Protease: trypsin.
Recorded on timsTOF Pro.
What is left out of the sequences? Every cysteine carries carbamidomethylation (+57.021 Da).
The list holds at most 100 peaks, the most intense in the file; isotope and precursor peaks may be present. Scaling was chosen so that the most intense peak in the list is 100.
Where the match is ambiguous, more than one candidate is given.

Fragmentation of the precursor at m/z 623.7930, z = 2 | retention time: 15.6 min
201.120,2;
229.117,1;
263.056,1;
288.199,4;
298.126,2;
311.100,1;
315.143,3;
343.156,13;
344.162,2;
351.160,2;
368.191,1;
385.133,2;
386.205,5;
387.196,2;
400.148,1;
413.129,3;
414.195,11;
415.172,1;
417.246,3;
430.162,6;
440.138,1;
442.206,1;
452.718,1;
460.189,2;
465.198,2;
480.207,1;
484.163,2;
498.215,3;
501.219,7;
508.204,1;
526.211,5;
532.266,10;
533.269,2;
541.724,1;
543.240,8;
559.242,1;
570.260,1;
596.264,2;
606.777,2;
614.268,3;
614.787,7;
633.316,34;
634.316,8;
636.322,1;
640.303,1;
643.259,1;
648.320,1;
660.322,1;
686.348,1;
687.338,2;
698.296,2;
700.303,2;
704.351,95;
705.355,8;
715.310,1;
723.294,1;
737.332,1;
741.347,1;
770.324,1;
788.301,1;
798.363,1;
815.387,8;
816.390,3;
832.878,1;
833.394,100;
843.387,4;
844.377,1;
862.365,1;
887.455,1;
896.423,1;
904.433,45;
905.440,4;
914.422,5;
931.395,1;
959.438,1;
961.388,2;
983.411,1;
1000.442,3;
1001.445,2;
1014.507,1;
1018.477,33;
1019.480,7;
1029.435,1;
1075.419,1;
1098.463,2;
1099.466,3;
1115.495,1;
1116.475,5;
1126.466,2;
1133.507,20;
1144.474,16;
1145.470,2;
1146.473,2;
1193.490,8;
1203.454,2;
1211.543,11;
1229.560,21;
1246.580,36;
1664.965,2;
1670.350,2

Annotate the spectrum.
a2 at 201.120; b2 at 229.117; y2 at 288.199; b3 at 343.156; b3 iso1 at 344.162; b4 at 414.195; y3 at 417.246; y8^2 at 452.718; y9-17^2 at 501.219; b5-17 at 526.211; y4 at 532.266; y4 iso1 at 533.269; b5 at 543.240; b6-18 at 596.264; b6 at 614.268; p-18^2 at 614.787; y5 at 633.316; y5 iso1 at 634.316; y6-18 at 686.348; y6-17 at 687.338; b7-17 at 698.296; y6 at 704.351; y6 iso1 at 705.355; b7 at 715.310; y7-18 at 815.387; y7-18 iso1 at 816.390; y7 at 833.394; y8 at 904.433; y8 iso1 at 905.440; y9 at 1018.477; y9 iso1 at 1019.480; y10-18 at 1115.495; y10-17 at 1116.475; y10 at 1133.507; p at 1246.580

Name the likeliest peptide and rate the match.
LDNAEATDELR
Certainty: confident, 99%

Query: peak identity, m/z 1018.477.
The ion y9 accounts for m/z 1018.477: the last 9 residues (NAEATDELR), charge 1+.

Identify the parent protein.
LSM complex subunit LSm2 (PDIGIT_LOCUS2055, A0A9W4XEL1), residues 40 to 50.

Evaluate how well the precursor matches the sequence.
Using the theoretical m/z of 623.7991, one obtains an error of -9.8 ppm.